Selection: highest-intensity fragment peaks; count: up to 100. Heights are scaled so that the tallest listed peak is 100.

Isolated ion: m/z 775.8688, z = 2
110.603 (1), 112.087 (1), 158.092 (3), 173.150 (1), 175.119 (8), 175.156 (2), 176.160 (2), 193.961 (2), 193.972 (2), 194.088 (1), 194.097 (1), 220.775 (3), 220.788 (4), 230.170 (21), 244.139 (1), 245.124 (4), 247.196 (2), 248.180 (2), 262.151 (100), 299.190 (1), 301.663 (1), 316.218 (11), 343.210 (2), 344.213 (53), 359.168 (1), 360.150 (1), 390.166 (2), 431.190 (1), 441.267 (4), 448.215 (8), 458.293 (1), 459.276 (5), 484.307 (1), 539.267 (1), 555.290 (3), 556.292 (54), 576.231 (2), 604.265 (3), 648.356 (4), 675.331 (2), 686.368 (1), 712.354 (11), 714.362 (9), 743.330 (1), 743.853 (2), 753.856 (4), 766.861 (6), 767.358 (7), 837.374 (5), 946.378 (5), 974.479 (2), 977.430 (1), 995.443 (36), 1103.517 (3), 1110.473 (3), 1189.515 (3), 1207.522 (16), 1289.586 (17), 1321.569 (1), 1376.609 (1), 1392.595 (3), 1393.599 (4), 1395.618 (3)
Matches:
  [TMT6plex]-NPDGTPYEADSR: confident
Modifications: a TMT 6/10/11-plex tag on the N-terminus
Chemical formula: C62[13C]4H100N17[15N]O25
Precursor mass error: +1.2 ppm
Intensity explained: 83%
Backbone bonds with an ion: 8 of 11
Observed mass: 1549.723 Da
Residues whose order the peaks leave open: G4-T5, P6-Y7, A9-D10
Ions assigned: 175.12 -> y1, 262.15 -> y2, 448.22 -> y4, 837.37 -> y7, 995.44 -> y9, 1110.47 -> y10, 1207.52 -> y11, 604.27 -> y11++, 344.21 -> b1, 441.27 -> b2, 556.29 -> b3, 714.36 -> b5, 974.48 -> b7, 1103.52 -> b8, 1289.59 -> b10, 1376.61 -> b11, 158.09 -> y1-NH3, 244.14 -> y2-H2O, 245.12 -> y2-NH3, 359.17 -> y3-H2O, 360.15 -> y3-NH3, 431.19 -> y4-NH3, 977.43 -> y9-H2O, 1189.52 -> y11-H2O, 539.27 -> b3-NH3, 316.22 -> a1, 686.37 -> a5, 766.86 -> prec-H2O++, 767.36 -> prec-NH3++, 390.17 -> int(PYE), 576.23 -> int(PYEAD), 112.09 -> Imm-R-NH3, 230.17 -> tag ion

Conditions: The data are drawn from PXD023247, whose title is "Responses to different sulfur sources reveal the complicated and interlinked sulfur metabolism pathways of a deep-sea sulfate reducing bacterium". The sample originates from Oceanidesulfovibrio marinus. The sample: run type: fraction series; strain: CS1; material: cells. Proteins were proteolysed with trypsin. The peptide ions were fragmented by HCD; the mass spectrometer was Q Exactive Plus.